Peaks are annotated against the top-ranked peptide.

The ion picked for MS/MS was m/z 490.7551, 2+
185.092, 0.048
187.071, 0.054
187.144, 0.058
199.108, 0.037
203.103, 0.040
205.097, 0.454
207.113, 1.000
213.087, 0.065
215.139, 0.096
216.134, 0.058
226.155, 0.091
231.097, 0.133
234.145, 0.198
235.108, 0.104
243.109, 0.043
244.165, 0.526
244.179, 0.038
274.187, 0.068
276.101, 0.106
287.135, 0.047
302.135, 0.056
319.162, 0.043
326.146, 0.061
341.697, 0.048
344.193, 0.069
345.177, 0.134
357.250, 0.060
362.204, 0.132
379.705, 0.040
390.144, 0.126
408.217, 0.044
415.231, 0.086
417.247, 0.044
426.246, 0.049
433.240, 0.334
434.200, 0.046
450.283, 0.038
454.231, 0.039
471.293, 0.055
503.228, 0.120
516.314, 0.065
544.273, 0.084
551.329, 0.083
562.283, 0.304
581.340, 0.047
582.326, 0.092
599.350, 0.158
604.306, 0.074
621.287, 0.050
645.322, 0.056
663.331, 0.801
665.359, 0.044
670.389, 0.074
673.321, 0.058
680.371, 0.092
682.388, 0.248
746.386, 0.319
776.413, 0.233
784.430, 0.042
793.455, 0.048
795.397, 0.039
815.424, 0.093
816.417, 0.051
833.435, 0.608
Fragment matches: 663.331 (y6), 833.435 (y8), 205.097 (b2), 433.240 (y4), 562.283 (y5), 776.413 (y7), 234.145 (y2), 345.177 (y3-NH3), 231.097 (internal TE), 362.204 (y3), 215.139 (internal LT), 815.424 (y8-H2O), 415.231 (y4-H2O), 544.273 (y5-H2O), 344.193 (y3-H2O), 213.087 (internal TE-H2O), 216.134 (y2-H2O), 187.144 (internal LT-CO), 302.135 (internal TEA), 645.322 (y6-H2O), 816.417 (y8-NH3), 287.135 (internal AQS), 408.217 (y8-H2O++), 203.103 (internal TE-CO), 379.705 (y7-H2O++)
Peptide: FGLTEAQSK (0.99)
Modified residues: none
Molecular formula: C43H69N11O15
Error: -1.8 ppm
Intensity explained: 49%
Cleavages seen: 7 of 8
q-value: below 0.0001
Species: Chlorobaculum tepidum
Precursor neutral mass: 979.496 Da
Order not fixed by the main ion series: S8-K9
Probable co-eluting peptide: DALETFKR (2+, m/z 490.26): 187.071 (b2), 450.283 (y3), 551.329 (y4), 680.371 (y5), 793.455 (y6)

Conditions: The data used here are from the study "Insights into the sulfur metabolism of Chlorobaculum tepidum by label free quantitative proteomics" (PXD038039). The material is from Chlorobaculum tepidum TLS. Conditions of this sample: material: whole cell lysate; time: 40 hours post incubation. enzyme=trypsin. Fragmentation was done with HCD.